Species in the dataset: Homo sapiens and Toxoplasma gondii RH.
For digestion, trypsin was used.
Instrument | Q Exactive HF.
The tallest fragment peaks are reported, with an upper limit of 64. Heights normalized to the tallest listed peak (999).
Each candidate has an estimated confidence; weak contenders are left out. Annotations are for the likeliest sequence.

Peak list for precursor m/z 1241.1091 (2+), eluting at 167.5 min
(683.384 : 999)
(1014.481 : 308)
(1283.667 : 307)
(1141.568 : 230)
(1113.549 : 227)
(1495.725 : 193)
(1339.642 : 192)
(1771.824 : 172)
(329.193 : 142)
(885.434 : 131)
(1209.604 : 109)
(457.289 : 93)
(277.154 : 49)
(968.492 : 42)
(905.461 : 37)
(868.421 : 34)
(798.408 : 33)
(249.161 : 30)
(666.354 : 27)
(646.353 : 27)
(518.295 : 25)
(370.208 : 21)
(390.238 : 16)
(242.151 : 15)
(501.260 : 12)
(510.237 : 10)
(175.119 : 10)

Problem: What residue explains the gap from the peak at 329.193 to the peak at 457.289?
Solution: The step is 128.096; lysine (K) has residue mass 128.095 and matches it.

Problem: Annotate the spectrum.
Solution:
- 175.12: y1
- 242.15: int. LQ
- 249.16: a2
- 277.15: b2
- 329.19: y3
- 370.21: int. LQQ
- 390.24: b3
- 457.29: y4
- 518.30: b4
- 646.35: b5
- 666.35: y6-NH3
- 683.38: y6
- 798.41: y7
- 868.42: y8-NH3
- 885.43: y8
- 1014.48: y9
- 1113.55: y10
- 1209.60: y11-NH3
- 1283.67: y12

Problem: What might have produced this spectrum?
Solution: YILQQFEEM[+15.9949]GLVESDPEKPGR
Confidence in the match: 99%

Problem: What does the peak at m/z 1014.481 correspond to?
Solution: The signal at m/z 1014.481 is annotated y9: the last 9 residues (ESDPEKPGR), charge 1+.

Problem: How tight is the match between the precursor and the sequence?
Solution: Calc. m/z 1241.1019, error +5.8 ppm.

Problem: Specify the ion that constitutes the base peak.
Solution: m/z 683.384 represents y6, namely the last 6 residues (PEKPGR), charge 1+.

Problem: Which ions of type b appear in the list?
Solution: b2, b3, b4 and b5.